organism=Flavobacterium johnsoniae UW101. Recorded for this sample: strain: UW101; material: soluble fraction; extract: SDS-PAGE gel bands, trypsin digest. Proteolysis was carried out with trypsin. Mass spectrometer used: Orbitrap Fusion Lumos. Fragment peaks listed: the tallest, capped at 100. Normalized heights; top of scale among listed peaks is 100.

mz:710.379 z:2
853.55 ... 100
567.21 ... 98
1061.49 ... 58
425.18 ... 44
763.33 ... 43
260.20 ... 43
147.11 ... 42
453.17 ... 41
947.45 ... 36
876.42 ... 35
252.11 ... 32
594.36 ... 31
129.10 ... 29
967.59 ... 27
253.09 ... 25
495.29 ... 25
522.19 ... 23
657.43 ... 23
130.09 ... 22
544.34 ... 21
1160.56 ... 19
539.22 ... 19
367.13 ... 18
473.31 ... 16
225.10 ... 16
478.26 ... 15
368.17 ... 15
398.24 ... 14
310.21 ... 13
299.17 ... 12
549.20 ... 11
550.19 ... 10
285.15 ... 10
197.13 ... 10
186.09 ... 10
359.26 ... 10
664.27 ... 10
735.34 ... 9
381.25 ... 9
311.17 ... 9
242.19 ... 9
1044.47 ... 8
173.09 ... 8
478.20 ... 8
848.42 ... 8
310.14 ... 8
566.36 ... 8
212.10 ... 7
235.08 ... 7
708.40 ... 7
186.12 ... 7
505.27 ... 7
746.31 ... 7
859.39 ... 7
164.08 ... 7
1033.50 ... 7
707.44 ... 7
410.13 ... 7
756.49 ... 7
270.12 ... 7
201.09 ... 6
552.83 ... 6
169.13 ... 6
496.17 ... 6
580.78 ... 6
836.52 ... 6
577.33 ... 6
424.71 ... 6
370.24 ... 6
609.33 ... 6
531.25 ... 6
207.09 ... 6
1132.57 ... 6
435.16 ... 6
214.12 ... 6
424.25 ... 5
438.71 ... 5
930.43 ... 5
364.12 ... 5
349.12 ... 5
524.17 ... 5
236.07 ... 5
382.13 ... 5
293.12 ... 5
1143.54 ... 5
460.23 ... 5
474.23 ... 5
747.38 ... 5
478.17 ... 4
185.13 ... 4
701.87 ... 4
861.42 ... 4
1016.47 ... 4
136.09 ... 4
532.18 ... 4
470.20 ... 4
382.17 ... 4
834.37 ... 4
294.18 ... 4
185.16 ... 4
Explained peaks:
853.55 y8
567.21 b5
1061.49 b10
425.18 a4
763.33 b7
260.20 y2
147.11 y1
453.17 b4
947.45 b9
876.42 b8
252.11 internal HN
594.36 internal PVLANV
129.10 y1-H2O
967.59 y9
253.09 internal DH
495.29 internal PVLAN
657.43 y6
130.09 y1-NH3
544.34 y5
1160.56 b11
539.22 a5
367.13 internal DHN
473.31 y4
225.10 internal DH-CO
398.24 internal VLAN
310.21 internal PVL
299.17 internal LAN
549.20 b5-H2O
550.19 b5-NH3
285.15 internal ANV
197.13 internal PV
186.09 internal AN
359.26 y3
664.27 b6
735.34 a7
381.25 internal PVLA
311.17 internal NPV
242.19 y2-H2O
1044.47 b10-NH3
173.09 a2
848.42 a8
212.10 internal NP
186.12 internal NV-CO
746.31 b7-NH3
859.39 b8-NH3
1033.50 a10
756.49 y7
201.09 b2
552.83 y10²⁺
169.13 internal PV-CO
496.17 internal EDHN
580.78 b11²⁺
836.52 y8-NH3
531.25 b10²⁺
1132.57 a11
435.16 b4-H2O
214.12 internal NV
424.25 internal NPVL
438.71 b8²⁺
930.43 b9-NH3
364.12 internal EDH-H2O
382.13 internal EDH
1143.54 b11-NH3
474.23 b9²⁺
185.13 internal LA
701.87 precursor-NH3²⁺
382.17 b7²⁺
Assignment: AEDHNPVLANVLK (confidence 99%)
Mods: none
Elemental formula: C62H102N18O20
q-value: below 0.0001
Measured neutral mass: 1418.743 Da